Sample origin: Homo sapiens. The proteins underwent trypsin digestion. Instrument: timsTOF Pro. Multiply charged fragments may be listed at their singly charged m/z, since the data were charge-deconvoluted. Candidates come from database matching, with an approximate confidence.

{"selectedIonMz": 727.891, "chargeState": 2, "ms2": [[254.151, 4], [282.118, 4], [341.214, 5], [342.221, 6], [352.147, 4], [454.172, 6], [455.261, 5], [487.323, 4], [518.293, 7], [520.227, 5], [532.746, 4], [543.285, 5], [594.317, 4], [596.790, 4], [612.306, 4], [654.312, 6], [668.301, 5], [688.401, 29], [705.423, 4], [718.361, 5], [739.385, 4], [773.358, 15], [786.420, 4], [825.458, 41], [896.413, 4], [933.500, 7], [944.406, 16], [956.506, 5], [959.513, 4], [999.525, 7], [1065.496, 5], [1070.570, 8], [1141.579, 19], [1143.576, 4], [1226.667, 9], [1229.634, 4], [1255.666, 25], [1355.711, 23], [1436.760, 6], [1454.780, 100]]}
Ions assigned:
518.29  y4
688.40  y6 +GL
825.46  y7 +H
956.51  y8 +M
1141.58  y10 +GQ
1355.71  y12 +TL
1454.78  precursor
Best hit: VTLGQMHGLLTER
Est. probability: 99%
Mods: none
Monoisotopic mass: 1453.7711 Da
Protein's organism: Homo sapiens